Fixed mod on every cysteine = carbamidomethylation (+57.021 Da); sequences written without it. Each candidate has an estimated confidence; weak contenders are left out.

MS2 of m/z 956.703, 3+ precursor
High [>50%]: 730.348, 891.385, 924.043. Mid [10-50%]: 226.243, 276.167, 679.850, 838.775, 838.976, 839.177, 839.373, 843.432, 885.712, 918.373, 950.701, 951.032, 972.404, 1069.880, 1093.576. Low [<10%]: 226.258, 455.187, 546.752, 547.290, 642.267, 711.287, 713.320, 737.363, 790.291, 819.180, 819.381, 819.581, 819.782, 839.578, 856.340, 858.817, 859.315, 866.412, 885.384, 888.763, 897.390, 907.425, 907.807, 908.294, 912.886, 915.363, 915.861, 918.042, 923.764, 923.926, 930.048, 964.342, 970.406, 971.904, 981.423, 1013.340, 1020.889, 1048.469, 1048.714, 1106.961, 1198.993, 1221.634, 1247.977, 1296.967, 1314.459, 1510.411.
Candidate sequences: {"[Acetyl]-MERNS[Phospho]S[Phospho]DDEEDHQHLIPQNDTR": "very strong"}
Backbone bonds with an ion: 9 of 21
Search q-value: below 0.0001
Measured neutral mass: 2867.087 Da
Peaks accounted for: 924.043 -> p-H3PO4^3+; 730.348 -> y(6); 276.167 -> y(2); 951.032 -> p-NH3^3+; 843.432 -> y(7); 1069.880 -> b(16)^2+; 679.850 -> y(11)^2+; 1093.576 -> y(9); 950.701 -> p-H2O^3+; 1020.889 -> b(16)-H3PO4^2+; 1247.977 -> b(20)-H3PO4^2+; 737.363 -> y(12)^2+; 1013.340 -> b(15)^2+; 1510.411 -> b(11); 1296.967 -> b(20)^2+; 866.412 -> y(14)^2+; 907.807 -> b(14)-H3PO4^2+; 964.342 -> b(15)-H3PO4^2+; 642.267 -> b(5)-H3PO4; 923.926 -> y(15)^2+; 455.187 -> internal PQND; 1221.634 -> y(10); 713.320 -> y(6)-NH3; 547.290 -> y(9)^2+

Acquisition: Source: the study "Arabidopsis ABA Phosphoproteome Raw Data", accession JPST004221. This one is from Arabidopsis thaliana. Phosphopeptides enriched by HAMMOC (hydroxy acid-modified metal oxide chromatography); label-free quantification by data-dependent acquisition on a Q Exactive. The sample: strain: Col-0; genotype: wild type; material: root; treatment: abscisic acid (ABA); dose: 50 µM; time: 0 min; extract: phosphopeptide enrichment (HAMMOC). Protease: trypsin. These are HCD spectra acquired on Q Exactive.